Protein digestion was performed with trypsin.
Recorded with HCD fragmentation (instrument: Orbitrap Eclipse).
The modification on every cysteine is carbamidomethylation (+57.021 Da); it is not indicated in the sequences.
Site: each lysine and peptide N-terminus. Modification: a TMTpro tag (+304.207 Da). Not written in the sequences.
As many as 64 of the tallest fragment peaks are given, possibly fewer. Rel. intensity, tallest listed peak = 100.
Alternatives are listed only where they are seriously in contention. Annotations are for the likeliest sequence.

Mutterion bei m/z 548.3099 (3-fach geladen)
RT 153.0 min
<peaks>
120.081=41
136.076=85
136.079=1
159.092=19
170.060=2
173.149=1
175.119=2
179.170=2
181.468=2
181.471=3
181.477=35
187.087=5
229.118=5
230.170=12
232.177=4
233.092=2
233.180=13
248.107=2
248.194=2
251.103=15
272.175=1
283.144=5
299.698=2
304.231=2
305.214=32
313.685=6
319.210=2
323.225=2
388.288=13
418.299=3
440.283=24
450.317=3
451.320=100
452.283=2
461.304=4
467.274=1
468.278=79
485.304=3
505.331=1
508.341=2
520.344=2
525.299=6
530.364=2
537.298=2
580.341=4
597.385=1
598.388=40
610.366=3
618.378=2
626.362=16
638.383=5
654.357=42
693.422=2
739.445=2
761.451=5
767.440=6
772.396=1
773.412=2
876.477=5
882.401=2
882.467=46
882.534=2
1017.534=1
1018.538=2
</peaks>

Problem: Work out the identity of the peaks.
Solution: imm F (120.08); imm Y (136.08); imm W (159.09); int(LD) (229.12); y(2)^2+ (299.70); intact tag (305.21); a(1) (440.28); y(1) (451.32); b(1) (468.28); y(2) (598.39); a(2) (626.36); b(2) (654.36); a(3) (739.45); y(3) (761.45); b(3) (767.44); y(4) (876.48); b(4) (882.47)

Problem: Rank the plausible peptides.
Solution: YWLDYFK 99%